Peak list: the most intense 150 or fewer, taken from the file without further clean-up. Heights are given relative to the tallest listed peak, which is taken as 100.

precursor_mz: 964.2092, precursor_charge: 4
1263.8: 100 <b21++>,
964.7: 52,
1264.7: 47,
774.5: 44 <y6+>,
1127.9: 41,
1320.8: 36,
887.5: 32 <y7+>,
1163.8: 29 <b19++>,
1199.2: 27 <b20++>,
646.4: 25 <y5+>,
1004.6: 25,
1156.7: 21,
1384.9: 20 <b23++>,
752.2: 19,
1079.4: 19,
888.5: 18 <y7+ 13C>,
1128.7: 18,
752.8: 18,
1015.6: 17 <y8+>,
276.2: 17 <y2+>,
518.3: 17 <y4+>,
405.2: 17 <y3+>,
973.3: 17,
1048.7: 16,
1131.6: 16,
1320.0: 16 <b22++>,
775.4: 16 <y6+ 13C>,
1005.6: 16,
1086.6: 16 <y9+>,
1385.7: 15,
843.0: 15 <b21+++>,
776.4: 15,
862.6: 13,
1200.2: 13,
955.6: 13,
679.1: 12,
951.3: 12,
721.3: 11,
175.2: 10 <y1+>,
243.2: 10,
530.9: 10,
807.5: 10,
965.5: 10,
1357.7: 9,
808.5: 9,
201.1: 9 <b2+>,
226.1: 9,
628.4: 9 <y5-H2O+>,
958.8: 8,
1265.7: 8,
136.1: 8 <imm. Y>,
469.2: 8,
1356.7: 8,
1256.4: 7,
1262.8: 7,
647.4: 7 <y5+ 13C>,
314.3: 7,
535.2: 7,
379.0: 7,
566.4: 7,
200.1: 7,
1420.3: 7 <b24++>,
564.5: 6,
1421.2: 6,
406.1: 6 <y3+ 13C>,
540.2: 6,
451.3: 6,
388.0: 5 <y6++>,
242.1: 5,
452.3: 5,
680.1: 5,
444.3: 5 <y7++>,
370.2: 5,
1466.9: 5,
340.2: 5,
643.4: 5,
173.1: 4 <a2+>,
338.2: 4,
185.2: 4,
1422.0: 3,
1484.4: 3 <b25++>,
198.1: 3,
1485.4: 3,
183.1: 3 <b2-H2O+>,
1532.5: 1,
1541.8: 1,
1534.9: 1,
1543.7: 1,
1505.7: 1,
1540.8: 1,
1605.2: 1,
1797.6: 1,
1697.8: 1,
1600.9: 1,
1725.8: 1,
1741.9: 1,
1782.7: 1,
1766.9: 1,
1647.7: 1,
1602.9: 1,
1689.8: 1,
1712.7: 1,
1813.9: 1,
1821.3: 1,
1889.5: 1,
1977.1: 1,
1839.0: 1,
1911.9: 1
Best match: AENTQEELREFQEGSREYEAELEAQLQQIETR (prob. 0.99)
Modified residues: none; Mass error: +1.0 ppm; Share of listed intensity explained: 42%; Neutral mass: 3852.808 Da

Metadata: Organism of origin: Mus musculus. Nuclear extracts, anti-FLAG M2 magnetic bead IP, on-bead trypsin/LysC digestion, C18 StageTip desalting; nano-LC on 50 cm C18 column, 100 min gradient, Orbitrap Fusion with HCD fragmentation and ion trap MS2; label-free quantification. Sample conditions: strain: TX1072 female embryonic stem cell line or derived clone; material: embryonic stem cell nuclear extract; extract: anti-FLAG immunoprecipitation, on-bead digest. Protein digestion was performed with trypsin. The fragmentation method was HCD, and the measurements were made on Orbitrap Fusion. Low-resolution MS/MS; allow 0.5 m/z on fragment masses.